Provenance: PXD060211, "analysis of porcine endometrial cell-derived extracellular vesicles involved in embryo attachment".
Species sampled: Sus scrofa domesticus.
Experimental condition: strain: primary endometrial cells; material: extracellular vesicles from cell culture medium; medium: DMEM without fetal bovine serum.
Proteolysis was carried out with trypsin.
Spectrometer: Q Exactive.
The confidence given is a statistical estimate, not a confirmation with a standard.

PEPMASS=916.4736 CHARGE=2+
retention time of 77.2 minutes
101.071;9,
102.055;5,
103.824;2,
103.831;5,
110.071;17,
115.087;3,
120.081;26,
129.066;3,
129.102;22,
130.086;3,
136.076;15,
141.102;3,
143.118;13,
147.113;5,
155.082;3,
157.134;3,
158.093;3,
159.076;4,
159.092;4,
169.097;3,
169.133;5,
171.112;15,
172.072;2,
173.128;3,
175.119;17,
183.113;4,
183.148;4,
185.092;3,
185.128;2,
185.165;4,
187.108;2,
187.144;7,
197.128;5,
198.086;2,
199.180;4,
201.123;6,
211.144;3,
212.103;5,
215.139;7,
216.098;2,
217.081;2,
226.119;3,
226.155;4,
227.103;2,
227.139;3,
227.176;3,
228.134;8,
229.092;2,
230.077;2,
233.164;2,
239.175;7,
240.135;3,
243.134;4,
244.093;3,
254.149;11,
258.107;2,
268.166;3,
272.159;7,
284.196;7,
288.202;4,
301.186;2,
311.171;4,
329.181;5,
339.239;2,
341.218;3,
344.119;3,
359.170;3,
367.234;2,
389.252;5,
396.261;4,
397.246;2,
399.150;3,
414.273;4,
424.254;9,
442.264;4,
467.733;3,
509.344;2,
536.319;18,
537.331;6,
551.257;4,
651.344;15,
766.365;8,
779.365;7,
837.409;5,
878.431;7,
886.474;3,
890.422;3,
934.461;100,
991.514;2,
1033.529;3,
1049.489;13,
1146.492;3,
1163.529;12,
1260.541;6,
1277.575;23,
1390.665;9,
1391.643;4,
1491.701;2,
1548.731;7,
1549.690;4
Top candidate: GLLGTLNNDPADDFTLR
Probability: 0.90
Elemental formula: C79H126N22O28; Calculated monoisotopic mass: 1830.9112 Da; Error: +11.7 ppm; Explained intensity: 62%; Bonds covered: 15 of 16; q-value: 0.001; Order not fixed by the main ion series: G1-L2
Annotation: y(8) = 934.461; Imm-F = 120.081; y(11) = 1277.575; y(4) = 536.319; y(1) = 175.119; y(5) = 651.344; b(2) = 171.112; y(9) = 1049.489; a(2) = 143.118; y(10) = 1163.529; int LGT-18 = 254.149; b(5)-18 = 424.254; y(12) = 1390.665; y(6) = 766.365; int LN = 228.134; int LGT = 272.159; int TL-28 = 187.144; y(14) = 1548.731; int TL = 215.139; b(3) = 284.196; y(11)-17 = 1260.541; int TL-18 = 197.128; y(3) = 389.252; int TLN = 329.181; y(7) = 837.409; a(5) = 414.273; y(2) = 288.202; int TLN-18 = 311.171; b(5) = 442.264; int GT = 159.076; int LL-28 = 199.180; int PA-28 = 141.102; int LL = 227.176; b(4) = 341.218; int PA = 169.097; int NND = 344.119; y(8)^2 = 467.733; y(1)-17 = 158.093; int DPAD = 399.150; int NN = 229.092; y(13) = 1491.701; int ND = 230.077